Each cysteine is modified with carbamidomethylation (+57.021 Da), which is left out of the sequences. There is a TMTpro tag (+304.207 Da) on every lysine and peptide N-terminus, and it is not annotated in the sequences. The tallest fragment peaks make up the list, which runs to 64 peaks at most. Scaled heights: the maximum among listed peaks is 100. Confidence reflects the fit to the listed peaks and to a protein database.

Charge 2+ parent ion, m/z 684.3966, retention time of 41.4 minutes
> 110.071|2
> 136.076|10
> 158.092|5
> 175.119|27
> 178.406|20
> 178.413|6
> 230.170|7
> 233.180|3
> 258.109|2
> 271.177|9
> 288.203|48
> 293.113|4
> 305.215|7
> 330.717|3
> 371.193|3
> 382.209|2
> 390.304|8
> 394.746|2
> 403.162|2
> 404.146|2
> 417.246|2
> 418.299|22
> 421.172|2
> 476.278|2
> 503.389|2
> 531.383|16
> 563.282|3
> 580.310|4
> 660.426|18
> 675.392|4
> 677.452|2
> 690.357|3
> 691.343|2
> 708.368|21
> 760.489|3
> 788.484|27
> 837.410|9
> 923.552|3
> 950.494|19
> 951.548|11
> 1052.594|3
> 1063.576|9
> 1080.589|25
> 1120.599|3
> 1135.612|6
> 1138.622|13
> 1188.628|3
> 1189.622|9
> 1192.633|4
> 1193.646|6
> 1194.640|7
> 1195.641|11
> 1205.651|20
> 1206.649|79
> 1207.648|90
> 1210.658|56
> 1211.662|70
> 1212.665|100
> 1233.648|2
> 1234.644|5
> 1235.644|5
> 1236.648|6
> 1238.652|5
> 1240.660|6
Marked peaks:
| m/z | ion |
|---|---|
| 175.119 | y1 |
| 288.203 | y2 |
| 417.246 | y3 |
| 580.310 | y4 |
| 708.368 | y5 |
| 837.410 | y6 |
| 950.494 | y7 |
| 418.299 | b1 |
| 531.383 | b2 |
| 660.426 | b3 |
| 788.484 | b4 |
| 951.548 | b5 |
| 1080.589 | b6 |
| 158.092 | y1-NH3 |
| 271.177 | y2-NH3 |
| 563.282 | y4-NH3 |
| 690.357 | y5-H2O |
| 691.343 | y5-NH3 |
| 390.304 | a1 |
| 503.389 | a2 |
| 760.489 | a4 |
| 923.552 | a5 |
| 1052.594 | a6 |
| 675.392 | parent-H2O++ |
| 371.193 | internal-IEQ |
| 403.162 | internal-EQY-H2O |
| 421.172 | internal-EQY |
| 136.076 | Imm-Y |
| 305.215 | whole tag |
Candidates:
1. LIEQYELR, 0.99
Mods: only the fixed ones; Elemental formula: C56[13C]7H103N13[15N]2O18; Theoretical neutral mass: 1366.7781 Da; Precursor mass error: +0.4 ppm; Share of listed intensity explained: 36%; Bond coverage: 7 of 7; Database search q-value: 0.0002; From protein: Alpha-taxilin (TXLNA, P40222); Order not shown by the fragments: none

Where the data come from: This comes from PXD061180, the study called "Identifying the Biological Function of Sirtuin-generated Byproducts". Sample species: Homo sapiens. The sample: strain: HCT116; material: cell lysate; extract: soluble fraction after 48-58 °C heat gradient; multiplexed treatments: water control, O-acetyl-ADP-ribose, ADP-ribose, nicotinamide, NAD, AMP (1 mM each). Digested with trypsin. Precursors were fragmented using HCD; instrument: Orbitrap Fusion Lumos.